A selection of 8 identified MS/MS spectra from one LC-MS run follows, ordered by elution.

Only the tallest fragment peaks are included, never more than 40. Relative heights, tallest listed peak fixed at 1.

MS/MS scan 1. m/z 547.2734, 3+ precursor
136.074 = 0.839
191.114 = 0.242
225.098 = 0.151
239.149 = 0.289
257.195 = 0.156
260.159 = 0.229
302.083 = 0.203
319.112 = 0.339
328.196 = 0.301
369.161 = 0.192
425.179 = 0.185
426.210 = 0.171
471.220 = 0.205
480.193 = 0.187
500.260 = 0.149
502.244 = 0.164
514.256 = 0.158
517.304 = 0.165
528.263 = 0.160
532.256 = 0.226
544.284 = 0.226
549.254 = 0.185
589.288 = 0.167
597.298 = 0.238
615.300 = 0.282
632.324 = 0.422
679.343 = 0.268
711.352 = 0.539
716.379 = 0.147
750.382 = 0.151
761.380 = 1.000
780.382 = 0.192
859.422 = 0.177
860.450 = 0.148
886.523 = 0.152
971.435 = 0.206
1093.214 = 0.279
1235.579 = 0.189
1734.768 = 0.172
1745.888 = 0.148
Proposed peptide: AFNM(ox)KATVEDEKLQ
Assignment confidence: 99%
Modified residues: oxidation on M4
Molecular formula: C70H114N18O25S
Calculated monoisotopic mass: 1638.7923 Da
Explained intensity: 42%
Bonds covered: 8 of 13
Marked peaks:
ion	m/z
y6+	761.380
y12++	711.352
y5+	632.324
y5-NH3+	615.300
b6+	679.343
a2+	191.114
y2+	260.159
b7+	780.382
b11-NH3+	1235.579
b4+	480.193
y4+	517.304
y4-NH3+	500.260
y7+	860.450
b7-CH4SO+	716.379

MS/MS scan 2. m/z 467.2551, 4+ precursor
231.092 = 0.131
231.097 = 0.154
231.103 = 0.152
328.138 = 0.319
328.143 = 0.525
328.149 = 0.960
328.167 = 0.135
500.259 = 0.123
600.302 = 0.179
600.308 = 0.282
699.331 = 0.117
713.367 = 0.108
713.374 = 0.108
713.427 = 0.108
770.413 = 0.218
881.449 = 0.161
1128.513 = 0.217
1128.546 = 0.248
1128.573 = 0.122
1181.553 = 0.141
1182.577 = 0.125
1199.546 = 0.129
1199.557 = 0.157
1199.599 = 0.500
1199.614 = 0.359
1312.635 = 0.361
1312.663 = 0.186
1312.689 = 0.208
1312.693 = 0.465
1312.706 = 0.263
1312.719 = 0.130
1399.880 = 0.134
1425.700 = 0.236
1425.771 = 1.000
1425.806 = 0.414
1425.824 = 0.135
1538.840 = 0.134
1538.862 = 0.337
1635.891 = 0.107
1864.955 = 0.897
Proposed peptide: KKDEPKSGEEALIIPPD
Assignment confidence: 90%
Modified residues: none
Molecular formula: C82H136N20O29
Calculated monoisotopic mass: 1864.9782 Da
Explained intensity: 37%
Bonds covered: 7 of 16
Marked peaks:
ion	m/z
b13+	1425.771
y3+	328.149
b11+	1199.599
b10+	1128.546
b12+	1312.663
b11++	600.302
y2+	231.097
b11-H2O+	1181.553
b14+	1538.840
b11-NH3+	1182.577
b9++	500.259
b13++	713.374
b15+	1635.891

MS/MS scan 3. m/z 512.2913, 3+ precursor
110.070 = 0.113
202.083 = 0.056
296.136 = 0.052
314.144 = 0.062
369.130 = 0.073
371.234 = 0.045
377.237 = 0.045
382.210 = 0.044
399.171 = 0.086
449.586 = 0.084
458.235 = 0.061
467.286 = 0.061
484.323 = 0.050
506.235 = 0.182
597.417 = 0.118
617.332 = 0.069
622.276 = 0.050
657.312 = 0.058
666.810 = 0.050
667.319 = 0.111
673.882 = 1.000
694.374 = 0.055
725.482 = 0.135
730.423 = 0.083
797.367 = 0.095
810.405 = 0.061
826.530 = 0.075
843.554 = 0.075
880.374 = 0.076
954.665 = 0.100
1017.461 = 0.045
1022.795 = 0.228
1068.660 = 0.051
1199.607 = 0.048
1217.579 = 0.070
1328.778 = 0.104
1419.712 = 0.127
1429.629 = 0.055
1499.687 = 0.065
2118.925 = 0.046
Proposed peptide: LTRLLQTKNYDIG
Assignment confidence: 99%
Modified residues: none
Molecular formula: C68H115N19O21
Calculated monoisotopic mass: 1533.8515 Da
Explained intensity: 48%
Bonds covered: 8 of 12
Marked peaks:
ion	m/z
b11++	673.882
int. NYDI	506.235
b6+	725.482
b5+	597.417
b11-H2O+	1328.778
b12++	730.423
b7+	826.530
b4-NH3+	467.286
y7+	810.405
b9+	1068.660
b4+	484.323
b3+	371.234

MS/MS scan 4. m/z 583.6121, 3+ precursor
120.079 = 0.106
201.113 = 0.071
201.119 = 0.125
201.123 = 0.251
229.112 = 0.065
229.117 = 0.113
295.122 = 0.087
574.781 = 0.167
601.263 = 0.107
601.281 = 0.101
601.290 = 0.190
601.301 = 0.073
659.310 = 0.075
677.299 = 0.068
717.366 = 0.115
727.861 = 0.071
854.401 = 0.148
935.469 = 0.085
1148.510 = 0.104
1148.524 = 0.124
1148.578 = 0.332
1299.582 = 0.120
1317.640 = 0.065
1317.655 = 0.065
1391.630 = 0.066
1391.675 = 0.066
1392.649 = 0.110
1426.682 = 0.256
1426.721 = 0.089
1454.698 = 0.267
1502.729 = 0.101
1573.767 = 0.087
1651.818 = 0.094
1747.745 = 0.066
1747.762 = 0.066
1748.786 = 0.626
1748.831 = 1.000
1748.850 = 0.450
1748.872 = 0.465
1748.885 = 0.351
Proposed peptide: DLEKDIRSDTSGHFE
Assignment confidence: 90%
Modified residues: none
Molecular formula: C73H113N21O29
Calculated monoisotopic mass: 1747.8013 Da
Explained intensity: 41%
Bonds covered: 6 of 14
Marked peaks:
ion	m/z
precursor+	1748.831
b13+	1454.698
a2+	201.123
y10++	574.781
y10+	1148.524
b12-H2O+	1299.582
b2+	229.117
Imm-F	120.079
y13-H2O+	1502.729
b5+	601.281
a13+	1426.721
y2+	295.122
b12++	659.310
b13++	727.861
y6+	677.299
y12+	1391.675
b12+	1317.640

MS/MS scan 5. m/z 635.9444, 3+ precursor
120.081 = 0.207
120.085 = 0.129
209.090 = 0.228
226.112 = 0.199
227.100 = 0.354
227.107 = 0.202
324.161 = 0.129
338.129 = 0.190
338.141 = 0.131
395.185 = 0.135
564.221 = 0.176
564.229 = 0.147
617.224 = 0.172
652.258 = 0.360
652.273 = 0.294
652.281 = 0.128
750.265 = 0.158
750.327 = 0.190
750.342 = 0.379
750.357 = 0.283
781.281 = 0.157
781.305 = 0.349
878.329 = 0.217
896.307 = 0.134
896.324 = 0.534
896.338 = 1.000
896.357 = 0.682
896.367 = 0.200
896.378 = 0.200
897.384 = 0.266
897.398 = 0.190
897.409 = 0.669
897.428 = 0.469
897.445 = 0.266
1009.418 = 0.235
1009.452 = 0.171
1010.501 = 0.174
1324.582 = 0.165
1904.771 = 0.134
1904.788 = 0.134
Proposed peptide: EPEPEPAFIDEDKM(ox)DQ
Assignment confidence: 90%
Modified residues: oxidation on M14
Molecular formula: C81H120N18O33S
Calculated monoisotopic mass: 1904.7986 Da
Explained intensity: 34%
Bonds covered: 7 of 15
Marked peaks:
ion	m/z
y7+	896.324
y5+	652.258
b2+	227.100
y6+	781.305
y8+	1009.418
b2-H2O+	209.090
y7-H2O+	878.329
Imm-F	120.081
b8+	897.398
b3-H2O+	338.129
b7+	750.327
b9+	1010.501
y11+	1324.582
b5-H2O+	564.229

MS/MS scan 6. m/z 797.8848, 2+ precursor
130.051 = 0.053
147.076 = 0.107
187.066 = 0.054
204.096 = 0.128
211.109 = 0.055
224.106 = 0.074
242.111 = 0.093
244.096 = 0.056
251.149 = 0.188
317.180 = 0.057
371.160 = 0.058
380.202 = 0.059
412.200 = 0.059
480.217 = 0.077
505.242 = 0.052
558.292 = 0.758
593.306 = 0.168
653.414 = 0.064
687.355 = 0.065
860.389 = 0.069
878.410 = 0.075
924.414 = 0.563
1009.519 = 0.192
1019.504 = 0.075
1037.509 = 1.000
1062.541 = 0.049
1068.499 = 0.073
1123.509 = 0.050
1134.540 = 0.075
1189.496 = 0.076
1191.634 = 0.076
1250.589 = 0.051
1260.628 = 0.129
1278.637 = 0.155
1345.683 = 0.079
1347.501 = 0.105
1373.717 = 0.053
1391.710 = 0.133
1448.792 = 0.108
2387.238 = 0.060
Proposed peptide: IHENVDTDLPGSLGQ
Assignment confidence: 99%
Modified residues: none
Molecular formula: C67H107N19O26
Calculated monoisotopic mass: 1593.7635 Da
Explained intensity: 75%
Bonds covered: 9 of 14
Marked peaks:
ion	m/z
b9+	1037.509
y6+	558.292
b8+	924.414
b2+	251.149
b5+	593.306
b12+	1278.637
b13+	1391.710
b12-H2O+	1260.628
y2+	204.096
y1+	147.076
int. PGS	242.111
int. HENV	480.217
b9-H2O+	1019.504
b10+	1134.540
int. PGS-H2O	224.106
b13-H2O++	687.355
b3+	380.202
y3+	317.180
int. EN	244.096
y2-NH3+	187.066
y1-NH3+	130.051
b13-H2O+	1373.717

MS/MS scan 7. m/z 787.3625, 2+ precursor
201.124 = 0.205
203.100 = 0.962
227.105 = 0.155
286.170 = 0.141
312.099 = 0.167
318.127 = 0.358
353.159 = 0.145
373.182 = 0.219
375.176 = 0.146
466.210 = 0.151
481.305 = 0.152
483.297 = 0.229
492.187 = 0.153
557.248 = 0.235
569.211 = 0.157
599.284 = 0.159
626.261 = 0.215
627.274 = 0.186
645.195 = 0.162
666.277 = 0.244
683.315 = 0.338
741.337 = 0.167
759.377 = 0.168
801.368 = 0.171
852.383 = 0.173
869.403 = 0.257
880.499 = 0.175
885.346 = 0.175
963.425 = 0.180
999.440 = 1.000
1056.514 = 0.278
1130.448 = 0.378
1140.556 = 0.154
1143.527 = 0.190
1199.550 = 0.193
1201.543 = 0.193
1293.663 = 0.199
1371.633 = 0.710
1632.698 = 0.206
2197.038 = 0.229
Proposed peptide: LQMPESEGPSSLDPS
Assignment confidence: 90%
Modified residues: none
Molecular formula: C65H104N16O27S
Calculated monoisotopic mass: 1572.6978 Da
Explained intensity: 34%
Bonds covered: 7 of 14
Marked peaks:
ion	m/z
y2+	203.100
b13+	1371.633
y3+	318.127
b10+	1056.514
b3+	373.182
y12+	1201.543
b11+	1143.527
y8+	759.377
y8-H2O+	741.337
b5+	599.284

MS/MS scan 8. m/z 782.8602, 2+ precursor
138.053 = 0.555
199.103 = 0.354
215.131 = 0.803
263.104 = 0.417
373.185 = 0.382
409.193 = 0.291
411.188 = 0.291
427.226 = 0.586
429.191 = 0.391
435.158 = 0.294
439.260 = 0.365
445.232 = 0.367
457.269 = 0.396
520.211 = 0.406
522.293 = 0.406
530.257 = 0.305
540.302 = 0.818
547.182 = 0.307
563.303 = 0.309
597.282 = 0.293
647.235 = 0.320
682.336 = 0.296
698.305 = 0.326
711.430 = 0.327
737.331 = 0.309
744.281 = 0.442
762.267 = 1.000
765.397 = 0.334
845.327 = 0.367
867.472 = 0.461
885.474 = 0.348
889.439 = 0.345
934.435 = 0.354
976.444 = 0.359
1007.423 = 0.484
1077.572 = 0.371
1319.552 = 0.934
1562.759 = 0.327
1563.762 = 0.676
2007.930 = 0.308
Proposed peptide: EIITTPTETCDDIN
Assignment confidence: 90%
Modified residues: none
Molecular formula: C64H105N15O28S
Calculated monoisotopic mass: 1563.6974 Da
Explained intensity: 33%
Bonds covered: 4 of 13
Marked peaks:
ion	m/z
b12+	1319.552
b5-H2O+	540.302
a2+	215.131
y9+	1007.423
b8-H2O+	867.472
b4+	457.269
int. TPTE	429.191
b4-H2O+	439.260
b8+	885.474
int. PTETCD	647.235
int. TETC	435.158

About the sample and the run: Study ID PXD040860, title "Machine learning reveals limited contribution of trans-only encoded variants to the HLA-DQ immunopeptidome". The analysed material came from Homo sapiens. Proteolytic digestion was not part of the sample preparation. MS/MS acquired on TripleTOF 5600.